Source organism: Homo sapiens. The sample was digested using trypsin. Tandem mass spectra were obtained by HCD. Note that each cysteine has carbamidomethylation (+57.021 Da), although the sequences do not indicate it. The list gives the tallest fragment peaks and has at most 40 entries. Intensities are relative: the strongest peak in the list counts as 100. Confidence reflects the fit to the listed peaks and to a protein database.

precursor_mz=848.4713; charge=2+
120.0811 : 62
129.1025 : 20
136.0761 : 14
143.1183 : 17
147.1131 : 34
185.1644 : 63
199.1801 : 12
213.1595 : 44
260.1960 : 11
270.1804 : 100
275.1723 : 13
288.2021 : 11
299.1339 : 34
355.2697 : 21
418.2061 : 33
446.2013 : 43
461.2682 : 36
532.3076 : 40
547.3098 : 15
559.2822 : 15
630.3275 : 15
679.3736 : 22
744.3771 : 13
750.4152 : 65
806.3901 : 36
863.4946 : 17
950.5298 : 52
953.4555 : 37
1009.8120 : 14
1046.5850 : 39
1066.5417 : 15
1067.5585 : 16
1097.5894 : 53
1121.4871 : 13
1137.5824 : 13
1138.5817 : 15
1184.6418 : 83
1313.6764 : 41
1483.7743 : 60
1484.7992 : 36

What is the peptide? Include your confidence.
{"LVGLESFSLAFASVQK": "99%"}

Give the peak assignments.
270.1804 = b3, 1184.6418 = y11, 750.4152 = y7, 185.1644 = a2, 120.0811 = imm. F, 1483.7743 = y14, 1097.5894 = y10, 950.5298 = y9, 213.1595 = b2, 1313.6764 = y12, 532.3076 = y5, 461.2682 = y4, 147.1131 = y1, 679.3736 = y6, 129.1025 = y1-H2O, 863.4946 = y8, 275.1723 = y2